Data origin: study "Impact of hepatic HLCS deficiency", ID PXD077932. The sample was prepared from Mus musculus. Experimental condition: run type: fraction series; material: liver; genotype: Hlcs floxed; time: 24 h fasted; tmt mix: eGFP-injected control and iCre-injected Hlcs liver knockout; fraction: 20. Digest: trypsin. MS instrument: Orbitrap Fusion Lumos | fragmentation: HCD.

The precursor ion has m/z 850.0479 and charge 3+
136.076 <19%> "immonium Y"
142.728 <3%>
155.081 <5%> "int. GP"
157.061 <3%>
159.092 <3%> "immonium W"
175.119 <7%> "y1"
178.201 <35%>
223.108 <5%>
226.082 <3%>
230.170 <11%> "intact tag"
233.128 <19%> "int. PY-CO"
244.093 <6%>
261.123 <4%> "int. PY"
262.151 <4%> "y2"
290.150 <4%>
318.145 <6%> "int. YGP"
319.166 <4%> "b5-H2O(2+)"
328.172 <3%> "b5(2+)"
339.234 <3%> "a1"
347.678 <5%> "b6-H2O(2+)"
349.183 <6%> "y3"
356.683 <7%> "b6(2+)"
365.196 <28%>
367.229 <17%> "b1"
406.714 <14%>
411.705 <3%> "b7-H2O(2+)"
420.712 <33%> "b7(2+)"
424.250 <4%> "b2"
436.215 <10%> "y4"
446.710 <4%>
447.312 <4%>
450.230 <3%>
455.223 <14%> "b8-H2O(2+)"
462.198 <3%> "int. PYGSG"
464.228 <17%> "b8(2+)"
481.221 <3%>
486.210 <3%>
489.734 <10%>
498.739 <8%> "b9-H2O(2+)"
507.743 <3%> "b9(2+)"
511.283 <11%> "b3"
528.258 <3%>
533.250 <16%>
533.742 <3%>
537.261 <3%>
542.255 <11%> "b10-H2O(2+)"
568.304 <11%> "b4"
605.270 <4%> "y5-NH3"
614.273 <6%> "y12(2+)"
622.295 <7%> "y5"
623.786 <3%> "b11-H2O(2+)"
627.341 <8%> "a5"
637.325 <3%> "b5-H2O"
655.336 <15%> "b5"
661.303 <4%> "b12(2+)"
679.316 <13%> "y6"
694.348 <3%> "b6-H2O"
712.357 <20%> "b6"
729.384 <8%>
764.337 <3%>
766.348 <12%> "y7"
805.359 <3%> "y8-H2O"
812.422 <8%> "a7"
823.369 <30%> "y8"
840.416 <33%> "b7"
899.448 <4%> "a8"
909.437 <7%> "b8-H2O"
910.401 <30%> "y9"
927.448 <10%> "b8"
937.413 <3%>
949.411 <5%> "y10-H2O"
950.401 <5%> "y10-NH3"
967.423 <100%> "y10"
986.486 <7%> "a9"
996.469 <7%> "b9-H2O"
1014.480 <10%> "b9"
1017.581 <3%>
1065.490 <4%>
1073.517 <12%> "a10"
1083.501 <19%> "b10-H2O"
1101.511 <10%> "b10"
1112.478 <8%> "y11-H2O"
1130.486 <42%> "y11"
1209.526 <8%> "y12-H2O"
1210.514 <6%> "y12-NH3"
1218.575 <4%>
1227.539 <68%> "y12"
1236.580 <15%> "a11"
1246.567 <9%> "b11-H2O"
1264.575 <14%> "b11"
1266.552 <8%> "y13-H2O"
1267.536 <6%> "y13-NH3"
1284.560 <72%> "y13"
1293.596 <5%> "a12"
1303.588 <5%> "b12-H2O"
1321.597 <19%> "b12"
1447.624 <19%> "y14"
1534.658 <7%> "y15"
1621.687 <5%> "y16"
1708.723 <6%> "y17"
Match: [+229.1629]-HGSGSGQSSSYGPYGSGSGWSSSR
P(correct): 99%
Alternatives: none
Formula: C103[13C]4H155N32[15N]O40
Calculated monoisotopic mass: 2547.1214 Da
Share of listed intensity explained: 85%
Organism: Homo sapiens
Precursor neutral mass: 2547.122 Da
Stretches of unproven order: none